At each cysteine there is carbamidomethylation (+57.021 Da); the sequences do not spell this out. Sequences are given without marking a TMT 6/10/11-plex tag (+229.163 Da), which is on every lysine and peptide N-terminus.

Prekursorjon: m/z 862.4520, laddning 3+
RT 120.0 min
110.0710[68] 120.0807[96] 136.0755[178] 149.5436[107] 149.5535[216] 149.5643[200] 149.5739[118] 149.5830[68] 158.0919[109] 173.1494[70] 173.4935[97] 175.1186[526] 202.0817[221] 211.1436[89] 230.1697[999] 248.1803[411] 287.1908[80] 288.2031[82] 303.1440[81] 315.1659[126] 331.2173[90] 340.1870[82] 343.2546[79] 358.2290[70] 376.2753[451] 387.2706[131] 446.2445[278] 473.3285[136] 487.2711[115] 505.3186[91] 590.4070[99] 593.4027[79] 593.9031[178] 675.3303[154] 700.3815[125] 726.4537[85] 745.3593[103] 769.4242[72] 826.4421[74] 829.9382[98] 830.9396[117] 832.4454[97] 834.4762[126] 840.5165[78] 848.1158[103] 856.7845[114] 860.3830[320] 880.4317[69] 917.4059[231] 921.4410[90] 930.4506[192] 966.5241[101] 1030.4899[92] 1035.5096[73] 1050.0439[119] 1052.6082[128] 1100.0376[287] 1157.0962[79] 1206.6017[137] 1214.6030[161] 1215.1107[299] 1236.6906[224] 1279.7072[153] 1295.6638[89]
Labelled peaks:
- 175.1186: y1
- 387.2706: y3
- 726.4537: y6
- 1052.6082: y10
- 1236.6906: y12
- 1050.0439: y19^2
- 287.1908: b1
- 358.2290: b2
- 487.2711: b3
- 745.3593: b5
- 860.3830: b6
- 917.4059: b7
- 1030.4899: b8
- 675.3303: b10^2
- 930.4506: b16^2
- 1035.5096: b18^2
- 1100.0376: b19^2
- 158.0919: y1-17
- 769.4242: y14-18^2
- 921.4410: b16-18^2
- 856.7845: p-17^3
- 340.1870: internal-PLE
- 136.0755: Imm-Y
- 230.1697: whole tag
Assignment: GAEEEDGIYRPSPAGTPLELVR
Reliability: confident, 99%
Mods: only the fixed ones; Elemental formula: C110[13C]4H182N29[15N]O38; Calculated mass: 2584.3336 Da; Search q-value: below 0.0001

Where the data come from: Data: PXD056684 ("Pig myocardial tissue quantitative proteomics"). Sample from Sus scrofa domesticus. Conditions of this sample: strain: Large White; material: myocardial tissue. Digestion enzyme: trypsin. Data were collected with HCD fragmentation on Orbitrap Fusion.